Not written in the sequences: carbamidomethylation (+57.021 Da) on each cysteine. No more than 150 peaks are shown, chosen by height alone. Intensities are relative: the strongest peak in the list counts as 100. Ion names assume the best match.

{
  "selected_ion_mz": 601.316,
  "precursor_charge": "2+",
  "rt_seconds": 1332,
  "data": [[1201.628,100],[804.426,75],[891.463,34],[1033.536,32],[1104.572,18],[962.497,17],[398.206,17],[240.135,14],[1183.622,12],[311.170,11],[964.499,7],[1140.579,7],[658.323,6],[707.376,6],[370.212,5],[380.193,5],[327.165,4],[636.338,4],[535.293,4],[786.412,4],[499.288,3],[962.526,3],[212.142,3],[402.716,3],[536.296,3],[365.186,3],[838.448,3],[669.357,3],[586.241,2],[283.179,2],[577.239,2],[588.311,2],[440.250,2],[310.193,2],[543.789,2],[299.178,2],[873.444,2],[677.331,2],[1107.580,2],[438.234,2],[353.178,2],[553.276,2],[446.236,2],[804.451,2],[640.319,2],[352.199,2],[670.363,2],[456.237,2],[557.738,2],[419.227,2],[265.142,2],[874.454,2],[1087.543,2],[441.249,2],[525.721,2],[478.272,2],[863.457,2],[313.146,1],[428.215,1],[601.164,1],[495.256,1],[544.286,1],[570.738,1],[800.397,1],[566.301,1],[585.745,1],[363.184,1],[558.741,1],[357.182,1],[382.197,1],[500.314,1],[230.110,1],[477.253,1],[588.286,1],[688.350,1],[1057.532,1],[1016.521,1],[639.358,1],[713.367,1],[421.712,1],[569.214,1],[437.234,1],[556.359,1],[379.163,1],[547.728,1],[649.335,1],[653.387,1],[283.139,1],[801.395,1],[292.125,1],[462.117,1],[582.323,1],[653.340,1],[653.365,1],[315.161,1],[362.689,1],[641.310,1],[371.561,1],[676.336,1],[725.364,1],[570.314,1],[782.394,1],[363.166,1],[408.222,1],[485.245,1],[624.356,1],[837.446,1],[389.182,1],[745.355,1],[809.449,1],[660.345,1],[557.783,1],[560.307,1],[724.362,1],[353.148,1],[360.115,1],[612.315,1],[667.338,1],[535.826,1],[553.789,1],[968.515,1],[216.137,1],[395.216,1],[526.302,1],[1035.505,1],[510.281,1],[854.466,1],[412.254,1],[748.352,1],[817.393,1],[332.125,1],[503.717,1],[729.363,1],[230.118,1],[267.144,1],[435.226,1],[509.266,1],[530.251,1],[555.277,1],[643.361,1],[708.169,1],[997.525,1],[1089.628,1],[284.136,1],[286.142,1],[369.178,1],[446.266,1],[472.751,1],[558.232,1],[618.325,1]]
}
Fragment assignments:
a3	212.14
y2-H2O	216.14
b3	240.14
a4	283.18
b4	311.17
internal AASP	327.17
y3	365.19
b5-H2O	380.19
b5	398.21
y8++	402.72
y9-H2O++	437.23
internal PATGL	440.25
y9++	446.24
y10-H2O++	472.75
b6-H2O	477.25
y4	478.27
b6	495.26
y5	535.29
y5 isotope	536.30
y12-H2O++	543.79
y12-H2O++ isotope	544.29
b7	566.30
y6-H2O	618.33
y6	636.34
b8-H2O	649.34
b8	667.34
y7	707.38
b9	724.36
y8-H2O	786.41
y8	804.43
a10	809.45
b10	837.45
y9-H2O	873.44
y9-H2O isotope	874.45
y9	891.46
y10	962.50
y11-NH3	1016.52
y11	1033.54
y12-NH3	1087.54
y12	1104.57
precursor	1201.63
Peptide: PAAASPATGLMSK
Match confidence: 99%
Calculated monoisotopic mass: 1200.6173 Da | Backbone bonds with an ion: 10 of 12 | Source protein: 2-oxoglutarate dehydrogenase E1 component (sucA, Q57AX5)

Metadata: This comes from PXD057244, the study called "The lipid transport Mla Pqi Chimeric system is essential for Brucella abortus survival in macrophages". Sample species: Brucella abortus. The study characterises Mpc, a lipid transport complex with homology to the Mla and Pqi systems, in Brucella abortus, looking at its roles in envelope stress tolerance, macrophage survival and outer membrane vesicle lipid composition. This proteomics dataset is a Strep-tag pull-down of MpcA from a strain carrying chromosomal MpcA-StrepTag, used to identify its interaction partners. Experimental condition: material: cell lysate; extract: Strep-tag affinity pull-down of MpcA (MagStrep XT beads). Protein digestion was performed with trypsin. The experiment used timsTOF Pro as its mass spectrometer.